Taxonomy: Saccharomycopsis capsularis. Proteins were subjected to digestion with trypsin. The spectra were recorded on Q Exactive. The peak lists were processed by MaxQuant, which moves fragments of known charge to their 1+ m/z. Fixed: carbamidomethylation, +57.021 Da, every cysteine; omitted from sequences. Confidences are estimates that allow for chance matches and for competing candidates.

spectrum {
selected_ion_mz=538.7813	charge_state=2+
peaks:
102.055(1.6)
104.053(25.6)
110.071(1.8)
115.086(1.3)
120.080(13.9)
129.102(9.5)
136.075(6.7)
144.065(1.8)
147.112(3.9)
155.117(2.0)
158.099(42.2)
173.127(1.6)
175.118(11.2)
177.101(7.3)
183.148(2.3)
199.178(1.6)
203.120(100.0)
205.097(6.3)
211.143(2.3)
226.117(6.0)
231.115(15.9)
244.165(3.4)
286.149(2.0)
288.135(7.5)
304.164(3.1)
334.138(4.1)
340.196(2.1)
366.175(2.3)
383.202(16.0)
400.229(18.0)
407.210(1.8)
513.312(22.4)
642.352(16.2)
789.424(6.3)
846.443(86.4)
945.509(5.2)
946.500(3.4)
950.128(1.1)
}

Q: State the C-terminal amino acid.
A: Arginine (R)

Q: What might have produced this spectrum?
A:
- MVGFELPQR [0.99]

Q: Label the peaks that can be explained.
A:
203.12	a2
846.44	y7
104.05	imm M
513.31	y4
400.23	y3
642.35	y5
383.20	y3-NH3
231.12	b2
120.08	imm F
175.12	y1
288.14	b3
177.10	internal GF-CO
205.10	internal GF
789.42	y6
226.12	internal PQ
945.51	y8
334.14	internal GFE
304.16	internal VGF
211.14	internal LP
183.15	internal LP-CO
286.15	y2-NH3
102.06	imm E

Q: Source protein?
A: Phosphoglycerate kinase (DASC09_031200, A0AAV5QN90, Saccharomycopsis crataegensis), residues 174 to 182.

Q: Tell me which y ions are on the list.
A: y1, y3, y4, y5, y6, y7 and y8.